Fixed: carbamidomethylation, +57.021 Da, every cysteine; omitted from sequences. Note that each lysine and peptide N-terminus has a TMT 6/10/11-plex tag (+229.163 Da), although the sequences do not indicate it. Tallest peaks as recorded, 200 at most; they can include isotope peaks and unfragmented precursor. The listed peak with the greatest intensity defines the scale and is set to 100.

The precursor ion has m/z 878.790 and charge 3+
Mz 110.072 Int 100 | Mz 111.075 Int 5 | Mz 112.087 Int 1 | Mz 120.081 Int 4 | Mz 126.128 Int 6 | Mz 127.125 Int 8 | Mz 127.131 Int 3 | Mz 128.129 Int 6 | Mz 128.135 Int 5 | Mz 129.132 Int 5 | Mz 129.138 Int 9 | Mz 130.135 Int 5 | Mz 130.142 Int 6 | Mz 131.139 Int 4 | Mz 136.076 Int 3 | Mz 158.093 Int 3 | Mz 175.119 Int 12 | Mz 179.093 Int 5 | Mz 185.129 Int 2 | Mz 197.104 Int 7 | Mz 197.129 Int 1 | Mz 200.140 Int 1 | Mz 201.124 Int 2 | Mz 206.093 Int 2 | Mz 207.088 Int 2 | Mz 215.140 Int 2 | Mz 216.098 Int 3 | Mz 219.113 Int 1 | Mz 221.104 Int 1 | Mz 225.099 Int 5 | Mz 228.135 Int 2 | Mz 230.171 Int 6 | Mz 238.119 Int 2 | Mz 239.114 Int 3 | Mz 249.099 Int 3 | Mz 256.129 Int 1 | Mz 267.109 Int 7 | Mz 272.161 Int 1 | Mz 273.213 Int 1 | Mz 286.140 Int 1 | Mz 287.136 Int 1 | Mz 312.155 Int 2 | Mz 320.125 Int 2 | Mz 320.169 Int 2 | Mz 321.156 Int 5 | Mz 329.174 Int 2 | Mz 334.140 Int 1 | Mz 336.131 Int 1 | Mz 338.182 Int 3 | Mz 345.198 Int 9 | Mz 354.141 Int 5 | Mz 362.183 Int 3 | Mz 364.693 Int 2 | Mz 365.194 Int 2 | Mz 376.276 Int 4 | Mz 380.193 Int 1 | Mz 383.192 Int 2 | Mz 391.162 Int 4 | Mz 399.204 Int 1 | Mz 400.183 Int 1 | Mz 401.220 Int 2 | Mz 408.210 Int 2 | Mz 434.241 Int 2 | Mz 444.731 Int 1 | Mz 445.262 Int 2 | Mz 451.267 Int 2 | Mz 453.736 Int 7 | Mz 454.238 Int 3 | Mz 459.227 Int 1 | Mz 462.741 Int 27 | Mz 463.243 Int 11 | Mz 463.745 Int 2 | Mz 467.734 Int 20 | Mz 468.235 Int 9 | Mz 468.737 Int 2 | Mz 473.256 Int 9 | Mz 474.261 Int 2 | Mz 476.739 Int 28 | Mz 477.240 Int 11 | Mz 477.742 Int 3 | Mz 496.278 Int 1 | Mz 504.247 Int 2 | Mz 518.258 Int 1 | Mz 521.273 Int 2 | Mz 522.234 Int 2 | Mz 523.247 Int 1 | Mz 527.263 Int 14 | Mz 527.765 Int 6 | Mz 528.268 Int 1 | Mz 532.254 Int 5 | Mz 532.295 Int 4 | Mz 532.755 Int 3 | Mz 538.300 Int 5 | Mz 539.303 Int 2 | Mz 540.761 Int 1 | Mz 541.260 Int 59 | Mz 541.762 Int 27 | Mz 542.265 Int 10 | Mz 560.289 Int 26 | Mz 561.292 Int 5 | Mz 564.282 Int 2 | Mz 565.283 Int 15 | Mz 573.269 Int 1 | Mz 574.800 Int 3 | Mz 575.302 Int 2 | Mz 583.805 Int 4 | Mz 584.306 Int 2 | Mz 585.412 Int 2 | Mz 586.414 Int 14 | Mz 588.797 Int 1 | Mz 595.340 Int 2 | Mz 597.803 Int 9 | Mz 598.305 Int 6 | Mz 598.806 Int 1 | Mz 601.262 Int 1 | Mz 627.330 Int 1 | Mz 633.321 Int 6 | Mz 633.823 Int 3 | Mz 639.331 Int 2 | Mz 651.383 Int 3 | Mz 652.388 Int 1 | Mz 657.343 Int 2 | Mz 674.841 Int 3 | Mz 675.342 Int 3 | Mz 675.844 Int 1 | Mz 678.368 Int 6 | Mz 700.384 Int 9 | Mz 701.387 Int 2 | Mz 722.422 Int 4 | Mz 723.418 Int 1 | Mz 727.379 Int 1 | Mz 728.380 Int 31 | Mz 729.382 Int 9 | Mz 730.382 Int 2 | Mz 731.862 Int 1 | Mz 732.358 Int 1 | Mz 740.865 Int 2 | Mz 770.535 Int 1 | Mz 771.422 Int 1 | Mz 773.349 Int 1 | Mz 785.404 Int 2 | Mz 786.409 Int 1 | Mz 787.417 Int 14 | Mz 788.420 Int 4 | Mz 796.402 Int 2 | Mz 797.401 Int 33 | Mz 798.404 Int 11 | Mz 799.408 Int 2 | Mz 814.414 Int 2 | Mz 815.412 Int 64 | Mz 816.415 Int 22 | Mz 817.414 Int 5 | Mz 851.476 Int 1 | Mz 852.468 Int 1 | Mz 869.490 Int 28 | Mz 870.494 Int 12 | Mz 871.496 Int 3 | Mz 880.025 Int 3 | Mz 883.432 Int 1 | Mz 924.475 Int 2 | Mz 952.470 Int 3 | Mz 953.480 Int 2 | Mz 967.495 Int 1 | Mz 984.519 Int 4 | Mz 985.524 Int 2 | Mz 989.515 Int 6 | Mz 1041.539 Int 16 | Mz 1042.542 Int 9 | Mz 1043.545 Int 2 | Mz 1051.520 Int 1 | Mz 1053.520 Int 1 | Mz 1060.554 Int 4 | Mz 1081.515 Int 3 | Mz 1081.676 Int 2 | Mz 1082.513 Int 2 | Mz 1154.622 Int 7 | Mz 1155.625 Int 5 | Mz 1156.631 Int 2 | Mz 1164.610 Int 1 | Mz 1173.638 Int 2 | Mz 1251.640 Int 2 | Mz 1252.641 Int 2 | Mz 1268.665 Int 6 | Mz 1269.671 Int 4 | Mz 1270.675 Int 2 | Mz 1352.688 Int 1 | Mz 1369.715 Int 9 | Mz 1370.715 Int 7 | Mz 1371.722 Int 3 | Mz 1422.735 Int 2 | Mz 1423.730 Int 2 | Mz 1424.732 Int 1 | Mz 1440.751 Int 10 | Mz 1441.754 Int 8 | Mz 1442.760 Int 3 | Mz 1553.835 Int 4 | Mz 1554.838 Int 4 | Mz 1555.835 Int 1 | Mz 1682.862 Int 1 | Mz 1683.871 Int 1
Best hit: DQSPASHEIATNLGDFAISLYR
ID confidence: 99%
Chemical formula: C113[13C]4H181N30[15N]O38 | Calculated monoisotopic mass: 2633.3288 Da | Intensity explained: 82% | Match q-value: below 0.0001 | Neutral mass: 2633.348 Da
Fragment ions: 110.072 (Imm-H), 111.075 (Imm-H isotope), 112.087 (Imm-R-NH3), 120.081 (Imm-F), 126.128 (reporter), 127.125 (reporter), 127.131 (reporter), 128.129 (reporter), 128.135 (reporter), 129.132 (reporter), 129.138 (reporter), 130.135 (reporter), 130.142 (reporter), 131.139 (reporter), 136.076 (Imm-Y), 158.093 (y1-NH3+), 175.119 (y1+), 185.129 (internal-IA), 197.104 (internal-SH-CO), 200.140 (internal-NL-CO), 201.124 (internal-IS), 207.088 (internal-SH-H2O), 216.098 (internal-QS), 219.113 (internal-FA), 225.099 (internal-SH), 228.135 (internal-NL), 230.171 (cleaved tag), 238.119 (internal-SPA-H2O), 239.114 (internal-HE-CO), 249.099 (internal-HE-H2O), 256.129 (internal-SPA), 267.109 (internal-HE), 272.161 (internal-AIS), 286.140 (internal-LGD), 287.136 (internal-ATN), 320.125 (internal-GDF), 321.156 (y2-NH3+), 334.140 (internal-DFA), 336.131 (internal-SHE-H2O), 338.182 (y2+), 345.198 (b1+), 354.141 (internal-SHE), 362.183 (internal-HEI-H2O), 380.193 (internal-HEI), 391.162 (internal-GDFA), 400.183 (internal-NLGD), 434.241 (y3-NH3+), 445.262 (a2+), 451.267 (y3+), 467.734 (b7-H2O++), 468.235 (b7-H2O++ isotope), 468.737 (b7-H2O++ 2nd isotope), 473.256 (b2+), 474.261 (b2+ isotope), 476.739 (b7++), 477.240 (b7++ isotope), 477.742 (b7++ 2nd isotope), 521.273 (y9++), 522.234 (internal-PASHE), 532.254 (b8-H2O++), 532.295 (a3+), 532.755 (b8-H2O++ isotope), 538.300 (y4+), 539.303 (y4+ isotope), 541.260 (b8++), 541.762 (b8++ isotope), 542.265 (b8++ 2nd isotope), 560.289 (b3+), 561.292 (b3+ isotope), 588.797 (b9-H2O++), 597.803 (b9++), 598.305 (b9++ isotope), 598.806 (b9++ 2nd isotope), 633.321 (b10++), 633.823 (b10++ isotope), 639.331 (b4-H2O+), 651.383 (y5+), 652.388 (y5+ isotope), 657.343 (b4+), 674.841 (b11-H2O++), 675.342 (b11-H2O++ isotope), 675.844 (b11-H2O++ 2nd isotope), 700.384 (a5+), 701.387 (a5+ isotope), 722.422 (y6+), 728.380 (b5+), 729.382 (b5+ isotope), 730.382 (b5+ 2nd isotope), 731.862 (b12-H2O++), 732.358 (b12-H2O++ isotope), 740.865 (b12++), 787.417 (a6+), 788.420 (a6+ isotope), 797.401 (b13++), 815.412 (b6+), 816.415 (b6+ isotope), 817.414 (b6+ 2nd isotope), 851.476 (y7-H2O+), 852.468 (y7-NH3+), 869.490 (y7+), 870.494 (y7+ isotope), 871.496 (y7+ 2nd isotope), 883.432 (b15++), 924.475 (a7+), 952.470 (b7+), 953.480 (b7+ isotope), 967.495 (y8-NH3+), 984.519 (y8+), 985.524 (y8+ isotope), 989.515 (y18++), 1041.539 (y9+), 1042.542 (y9+ isotope), 1043.545 (y9+ 2nd isotope), 1053.520 (a8+), 1081.515 (b8+), 1082.513 (b8+ isotope), 1154.622 (y10+), 1155.625 (y10+ isotope), 1156.631 (y10+ 2nd isotope), 1251.640 (y11-NH3+), 1252.641 (y11-NH3+ isotope), 1268.665 (y11+), 1269.671 (y11+ isotope), 1270.675 (y11+ 2nd isotope), 1352.688 (y12-NH3+), 1369.715 (y12+), 1370.715 (y12+ isotope), 1371.722 (y12+ 2nd isotope), 1422.735 (y13-H2O+), 1423.730 (y13-NH3+), 1424.732 (y13-NH3+ isotope), 1440.751 (y13+), 1441.754 (y13+ isotope), 1442.760 (y13+ 2nd isotope), 1553.835 (y14+), 1554.838 (y14+ isotope), 1555.835 (y14+ 2nd isotope)

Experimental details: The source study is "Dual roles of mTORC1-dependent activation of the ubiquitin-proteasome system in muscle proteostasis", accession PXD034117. Origin (species): Mus musculus. Conditions of this sample: material: skeletal muscle. The digesting enzyme was trypsin. Tandem mass spectra were obtained on Q Exactive HF.